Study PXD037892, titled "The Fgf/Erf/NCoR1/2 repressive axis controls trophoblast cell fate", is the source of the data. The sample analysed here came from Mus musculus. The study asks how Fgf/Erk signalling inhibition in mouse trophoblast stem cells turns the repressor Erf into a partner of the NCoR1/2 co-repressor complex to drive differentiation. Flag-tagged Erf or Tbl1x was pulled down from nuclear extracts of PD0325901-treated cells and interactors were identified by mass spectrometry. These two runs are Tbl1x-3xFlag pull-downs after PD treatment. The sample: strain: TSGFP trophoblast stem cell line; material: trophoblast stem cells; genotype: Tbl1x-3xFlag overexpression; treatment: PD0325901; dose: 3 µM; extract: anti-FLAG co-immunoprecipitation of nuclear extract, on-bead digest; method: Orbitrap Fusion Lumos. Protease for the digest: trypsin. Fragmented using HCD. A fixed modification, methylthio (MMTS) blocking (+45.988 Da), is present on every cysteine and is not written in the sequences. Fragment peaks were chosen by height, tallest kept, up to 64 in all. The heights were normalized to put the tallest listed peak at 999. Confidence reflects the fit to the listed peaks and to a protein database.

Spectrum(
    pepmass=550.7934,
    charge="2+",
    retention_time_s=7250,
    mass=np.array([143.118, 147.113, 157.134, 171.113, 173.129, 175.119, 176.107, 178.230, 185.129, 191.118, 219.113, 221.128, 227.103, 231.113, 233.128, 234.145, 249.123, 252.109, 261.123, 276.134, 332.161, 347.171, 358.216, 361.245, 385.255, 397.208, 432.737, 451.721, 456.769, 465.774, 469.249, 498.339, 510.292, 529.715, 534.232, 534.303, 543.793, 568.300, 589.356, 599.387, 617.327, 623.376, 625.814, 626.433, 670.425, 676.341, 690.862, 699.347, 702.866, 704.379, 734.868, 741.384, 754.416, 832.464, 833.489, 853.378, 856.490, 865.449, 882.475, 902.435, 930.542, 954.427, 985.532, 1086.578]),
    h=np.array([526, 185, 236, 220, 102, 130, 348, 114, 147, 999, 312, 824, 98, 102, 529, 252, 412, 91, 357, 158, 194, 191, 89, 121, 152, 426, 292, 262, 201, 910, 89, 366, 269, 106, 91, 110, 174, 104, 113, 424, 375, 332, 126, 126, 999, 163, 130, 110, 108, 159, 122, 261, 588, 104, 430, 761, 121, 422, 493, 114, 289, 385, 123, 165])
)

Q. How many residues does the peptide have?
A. Peptide length = 9 residues.

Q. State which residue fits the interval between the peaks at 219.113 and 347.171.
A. That is a gap of 128.058, so it matches glutamine (Q) (residue mass 128.059).

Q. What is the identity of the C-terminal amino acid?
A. Lysine (K)

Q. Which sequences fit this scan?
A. AFQMLLYSK (confidence 0.99)

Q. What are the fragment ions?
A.
m/z 147.113: y1
m/z 191.118: a2
m/z 219.113: b2
m/z 234.145: y2
m/z 347.171: b3
m/z 358.216: int MLL
m/z 397.208: y3
m/z 432.737: y7-18^2+
m/z 510.292: y4
m/z 623.376: y5
m/z 704.379: b6
m/z 754.416: y6
m/z 865.449: y7-17
m/z 882.475: y7
Apparently also in the isolation window: GLPYATIIPR, 2+, precursor 550.83. Ions: b2 171.113, y1 175.119, y3 385.255, y4 498.339, y5 599.387, y6 670.425, y7 833.489, y8 930.542